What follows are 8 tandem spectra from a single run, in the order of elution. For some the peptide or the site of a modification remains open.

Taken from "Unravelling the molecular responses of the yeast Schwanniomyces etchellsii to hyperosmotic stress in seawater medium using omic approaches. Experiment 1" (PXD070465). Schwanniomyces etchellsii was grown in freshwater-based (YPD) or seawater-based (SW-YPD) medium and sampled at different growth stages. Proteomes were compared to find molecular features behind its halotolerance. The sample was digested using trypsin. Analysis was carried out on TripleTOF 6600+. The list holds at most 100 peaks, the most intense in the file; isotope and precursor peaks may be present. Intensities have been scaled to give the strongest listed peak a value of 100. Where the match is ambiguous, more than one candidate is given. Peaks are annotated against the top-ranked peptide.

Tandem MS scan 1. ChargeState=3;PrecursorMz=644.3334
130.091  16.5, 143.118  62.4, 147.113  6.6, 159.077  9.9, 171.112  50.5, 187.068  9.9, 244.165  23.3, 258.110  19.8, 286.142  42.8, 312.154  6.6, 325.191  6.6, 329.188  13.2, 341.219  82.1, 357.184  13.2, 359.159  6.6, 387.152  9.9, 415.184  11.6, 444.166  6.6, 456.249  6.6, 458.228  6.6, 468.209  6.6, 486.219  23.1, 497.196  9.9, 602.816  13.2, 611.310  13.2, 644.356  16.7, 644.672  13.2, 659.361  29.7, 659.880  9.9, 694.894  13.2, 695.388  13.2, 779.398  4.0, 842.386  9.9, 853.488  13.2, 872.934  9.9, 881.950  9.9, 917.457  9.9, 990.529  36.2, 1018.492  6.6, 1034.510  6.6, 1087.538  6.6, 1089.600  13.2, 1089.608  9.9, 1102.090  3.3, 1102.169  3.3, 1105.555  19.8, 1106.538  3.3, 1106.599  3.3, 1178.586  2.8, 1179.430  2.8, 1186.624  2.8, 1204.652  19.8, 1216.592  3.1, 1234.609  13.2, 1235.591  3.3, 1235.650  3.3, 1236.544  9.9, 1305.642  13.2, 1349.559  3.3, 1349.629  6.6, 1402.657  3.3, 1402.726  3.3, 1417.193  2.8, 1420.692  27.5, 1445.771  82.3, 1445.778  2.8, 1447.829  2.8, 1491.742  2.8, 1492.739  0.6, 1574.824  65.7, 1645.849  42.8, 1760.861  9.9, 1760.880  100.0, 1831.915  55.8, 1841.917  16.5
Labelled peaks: [(147.113, "y1"), (244.165, "y2"), (341.219, "y3"), (853.488, "y8"), (990.529, "y9"), (1089.608, "y10"), (1204.652, "y11"), (602.816, "y11++"), (659.361, "y12++"), (694.894, "y13++"), (1445.778, "y14"), (1574.824, "y15"), (1645.849, "y16"), (1760.880, "y17"), (1831.915, "y18"), (611.310, "y18+++"), (171.112, "b2"), (286.142, "b3"), (357.184, "b4"), (486.219, "b5"), (842.386, "b9"), (1186.624, "y11-H2O"), (779.398, "y15-NH3++"), (468.209, "b5-H2O"), (143.118, "a2"), (258.110, "QE internal"), (387.152, "ADAE internal")]
First choice: VADAEGALDVHAQEIAPPK
Chance of being right: 0.99
Share of listed intensity explained: 62%; Observed mass: 1929.978 Da

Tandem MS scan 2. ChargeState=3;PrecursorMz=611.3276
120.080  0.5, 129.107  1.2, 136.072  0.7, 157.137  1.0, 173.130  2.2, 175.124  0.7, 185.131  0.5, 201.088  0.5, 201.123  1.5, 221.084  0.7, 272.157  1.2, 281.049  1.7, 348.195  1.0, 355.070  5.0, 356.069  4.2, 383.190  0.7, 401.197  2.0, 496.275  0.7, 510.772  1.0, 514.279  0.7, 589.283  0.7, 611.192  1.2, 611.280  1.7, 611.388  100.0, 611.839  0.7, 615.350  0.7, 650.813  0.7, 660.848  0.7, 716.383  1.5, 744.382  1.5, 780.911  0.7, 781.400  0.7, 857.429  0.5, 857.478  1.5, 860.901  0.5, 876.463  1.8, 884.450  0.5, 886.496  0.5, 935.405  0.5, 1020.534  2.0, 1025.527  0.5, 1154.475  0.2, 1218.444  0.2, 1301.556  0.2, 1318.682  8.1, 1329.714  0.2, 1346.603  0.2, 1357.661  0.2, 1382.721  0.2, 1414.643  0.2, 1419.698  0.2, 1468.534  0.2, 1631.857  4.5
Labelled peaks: [(1318.682, "y13"), (716.383, "y14++"), (780.911, "y15++"), (1631.857, "y16"), (201.123, "b2"), (272.157, "b3"), (401.197, "b4"), (514.279, "b5"), (383.190, "b4-H2O"), (496.275, "b5-H2O"), (173.130, "a2")]
First choice: SLAELPAGTMVGTSSVRR
Chance of being right: 0.60
Observed mass: 1830.961 Da

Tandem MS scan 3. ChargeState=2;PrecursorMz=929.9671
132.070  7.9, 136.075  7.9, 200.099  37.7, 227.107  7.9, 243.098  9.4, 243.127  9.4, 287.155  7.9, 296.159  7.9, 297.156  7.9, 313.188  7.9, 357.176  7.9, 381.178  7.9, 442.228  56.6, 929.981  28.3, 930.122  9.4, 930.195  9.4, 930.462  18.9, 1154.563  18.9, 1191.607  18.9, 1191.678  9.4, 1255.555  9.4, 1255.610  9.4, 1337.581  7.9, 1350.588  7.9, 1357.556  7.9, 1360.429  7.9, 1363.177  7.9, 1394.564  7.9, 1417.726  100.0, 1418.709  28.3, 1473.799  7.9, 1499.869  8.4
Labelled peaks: [(1191.607, "y11"), (1417.726, "y13"), (200.099, "b2"), (313.188, "b3"), (442.228, "b4"), (1255.555, "b11"), (296.159, "b3-NH3"), (1337.581, "b12-NH3")]
First choice: AQIEPEVETEEVSTAVK
Chance of being right: 0.90
Share of listed intensity explained: 48%; Observed mass: 1857.920 Da

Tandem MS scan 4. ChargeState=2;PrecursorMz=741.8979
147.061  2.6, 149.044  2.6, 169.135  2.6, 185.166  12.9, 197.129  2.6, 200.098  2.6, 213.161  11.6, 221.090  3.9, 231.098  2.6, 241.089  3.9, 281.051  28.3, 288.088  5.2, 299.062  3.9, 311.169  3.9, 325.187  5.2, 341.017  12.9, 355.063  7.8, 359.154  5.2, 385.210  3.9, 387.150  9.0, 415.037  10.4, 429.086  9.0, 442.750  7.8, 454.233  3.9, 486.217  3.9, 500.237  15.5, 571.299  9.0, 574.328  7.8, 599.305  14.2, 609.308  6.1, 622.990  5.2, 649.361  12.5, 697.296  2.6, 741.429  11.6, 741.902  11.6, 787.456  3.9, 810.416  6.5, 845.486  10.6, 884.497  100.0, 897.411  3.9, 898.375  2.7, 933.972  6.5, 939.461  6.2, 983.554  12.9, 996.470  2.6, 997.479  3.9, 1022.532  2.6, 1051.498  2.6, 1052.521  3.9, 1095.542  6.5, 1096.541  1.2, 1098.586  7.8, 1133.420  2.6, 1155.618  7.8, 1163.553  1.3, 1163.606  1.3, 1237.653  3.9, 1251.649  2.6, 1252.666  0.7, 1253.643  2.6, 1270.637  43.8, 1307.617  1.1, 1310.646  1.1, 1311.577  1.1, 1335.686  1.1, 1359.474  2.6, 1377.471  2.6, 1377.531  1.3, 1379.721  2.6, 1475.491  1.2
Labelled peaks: [(574.328, "y5"), (787.456, "y7"), (884.497, "y8"), (442.750, "y8++"), (983.554, "y9"), (1098.586, "y10"), (1155.618, "y11"), (1270.637, "y12"), (213.161, "b2"), (385.210, "b4"), (500.237, "b5"), (599.305, "b6"), (810.416, "b8"), (1022.532, "b10"), (1237.653, "b12"), (185.166, "a2"), (741.902, "precursor++"), (169.135, "VP-CO internal"), (197.129, "VP internal"), (387.150, "VDGD internal")]
First choice: IVDGDVPNVLSQAR
Chance of being right: 0.99
Share of listed intensity explained: 55%; Observed mass: 1481.781 Da

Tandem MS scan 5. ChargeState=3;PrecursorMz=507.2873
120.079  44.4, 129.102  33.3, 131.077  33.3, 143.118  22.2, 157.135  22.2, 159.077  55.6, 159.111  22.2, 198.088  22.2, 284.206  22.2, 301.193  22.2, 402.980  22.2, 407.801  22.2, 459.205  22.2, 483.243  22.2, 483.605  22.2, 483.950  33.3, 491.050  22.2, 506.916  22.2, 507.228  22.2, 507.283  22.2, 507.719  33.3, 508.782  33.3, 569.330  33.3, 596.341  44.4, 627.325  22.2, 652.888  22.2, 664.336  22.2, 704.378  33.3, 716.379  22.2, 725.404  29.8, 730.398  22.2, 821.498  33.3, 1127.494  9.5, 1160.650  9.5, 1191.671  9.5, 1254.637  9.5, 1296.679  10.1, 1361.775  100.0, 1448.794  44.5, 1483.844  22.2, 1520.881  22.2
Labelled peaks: [(821.498, "y7"), (1191.671, "y10"), (596.341, "y10++"), (652.888, "y11++"), (1361.775, "y12"), (1448.794, "y13"), (483.605, "y13+++"), (159.077, "b2"), (129.102, "y1-H2O"), (198.088, "b3-H2O")]
First choice: ASGLQELAQKIYAK
Chance of being right: 0.90
Share of listed intensity explained: 35%; Observed mass: 1518.840 Da

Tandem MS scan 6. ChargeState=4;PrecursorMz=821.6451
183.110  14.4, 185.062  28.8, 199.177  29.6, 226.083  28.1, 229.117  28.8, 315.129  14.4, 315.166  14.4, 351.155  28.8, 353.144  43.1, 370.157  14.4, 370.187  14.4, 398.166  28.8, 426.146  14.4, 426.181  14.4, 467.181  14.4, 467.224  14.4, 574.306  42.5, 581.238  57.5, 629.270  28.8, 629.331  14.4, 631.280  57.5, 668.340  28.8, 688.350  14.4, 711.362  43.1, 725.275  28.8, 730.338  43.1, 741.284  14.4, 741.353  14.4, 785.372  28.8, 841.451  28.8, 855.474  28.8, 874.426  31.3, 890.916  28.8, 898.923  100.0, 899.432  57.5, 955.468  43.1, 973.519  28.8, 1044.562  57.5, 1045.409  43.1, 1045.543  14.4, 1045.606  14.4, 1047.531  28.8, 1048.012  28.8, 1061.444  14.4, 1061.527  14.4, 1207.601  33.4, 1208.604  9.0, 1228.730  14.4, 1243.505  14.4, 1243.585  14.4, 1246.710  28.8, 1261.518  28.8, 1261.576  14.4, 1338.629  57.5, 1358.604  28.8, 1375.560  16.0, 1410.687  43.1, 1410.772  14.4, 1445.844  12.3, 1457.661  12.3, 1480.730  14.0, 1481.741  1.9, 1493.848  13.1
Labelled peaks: [(874.426, "y8"), (973.519, "y9"), (1044.562, "y10"), (1207.601, "y11"), (1338.629, "y12"), (1480.730, "y14"), (898.923, "y17++"), (955.468, "y18++"), (1047.531, "y20++"), (315.129, "b3"), (730.338, "b7"), (226.083, "b2-H2O"), (398.166, "b4-H2O"), (1045.409, "b10-NH3"), (315.166, "SNI internal"), (899.432, "y17++ isotope"), (1208.604, "y11 isotope"), (1481.741, "y14 isotope")]
First choice: ENATSNIC(+57.02)TAQALLANMAAMYAVYHGAEGLK
Chance of being right: 0.90
Share of listed intensity explained: 37%; Observed mass: 3282.551 Da

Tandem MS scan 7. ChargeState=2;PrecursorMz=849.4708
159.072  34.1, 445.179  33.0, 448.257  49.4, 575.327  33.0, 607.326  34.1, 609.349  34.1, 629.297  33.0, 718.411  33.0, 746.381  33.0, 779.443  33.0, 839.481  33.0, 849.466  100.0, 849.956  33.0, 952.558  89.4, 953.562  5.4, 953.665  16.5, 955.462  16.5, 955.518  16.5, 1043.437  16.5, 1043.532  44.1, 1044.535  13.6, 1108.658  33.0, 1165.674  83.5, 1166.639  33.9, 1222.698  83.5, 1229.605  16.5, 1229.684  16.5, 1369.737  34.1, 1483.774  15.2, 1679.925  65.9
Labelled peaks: [(839.481, "y7"), (952.558, "y8"), (1108.658, "y10"), (1165.674, "y11"), (1222.698, "y12"), (1369.737, "y13"), (746.381, "b9"), (1229.684, "b14"), (629.297, "b8-H2O"), (849.466, "precursor++"), (953.562, "y8 isotope")]
First choice: TGLGFGGGVLASVLFFR
Chance of being right: 0.90
Share of listed intensity explained: 49%; Observed mass: 1696.927 Da

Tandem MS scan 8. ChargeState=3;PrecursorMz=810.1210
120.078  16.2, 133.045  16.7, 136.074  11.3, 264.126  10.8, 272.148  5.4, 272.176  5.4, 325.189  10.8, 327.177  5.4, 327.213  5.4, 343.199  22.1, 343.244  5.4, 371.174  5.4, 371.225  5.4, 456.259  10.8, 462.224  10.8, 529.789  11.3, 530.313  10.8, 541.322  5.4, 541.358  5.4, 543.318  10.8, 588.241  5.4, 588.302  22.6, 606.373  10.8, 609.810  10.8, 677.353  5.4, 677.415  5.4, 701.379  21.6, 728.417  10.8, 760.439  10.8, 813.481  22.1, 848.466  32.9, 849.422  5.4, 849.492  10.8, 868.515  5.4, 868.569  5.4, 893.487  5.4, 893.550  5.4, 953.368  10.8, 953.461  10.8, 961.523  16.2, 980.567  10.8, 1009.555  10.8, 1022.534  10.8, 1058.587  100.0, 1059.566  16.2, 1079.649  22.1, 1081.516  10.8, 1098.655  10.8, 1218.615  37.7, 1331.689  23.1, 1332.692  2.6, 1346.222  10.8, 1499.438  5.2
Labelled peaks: [(588.302, "y6"), (701.379, "y7"), (848.466, "y8"), (961.523, "y9"), (1058.587, "y10"), (529.789, "y10++"), (1218.615, "y11"), (609.810, "y11++"), (1331.689, "y12"), (343.199, "b4"), (543.318, "b6"), (325.189, "b4-H2O"), (893.550, "b10-H2O"), (980.567, "b11-H2O"), (1079.649, "b12-H2O"), (371.174, "LC(+57.02)P internal"), (120.078, "immonium F"), (1332.692, "y12 isotope")]
First choice: AITGLSVGIVSVLC(+57.02)PLFIGESAPK
Chance of being right: 0.90
Share of listed intensity explained: 55%; Observed mass: 2427.341 Da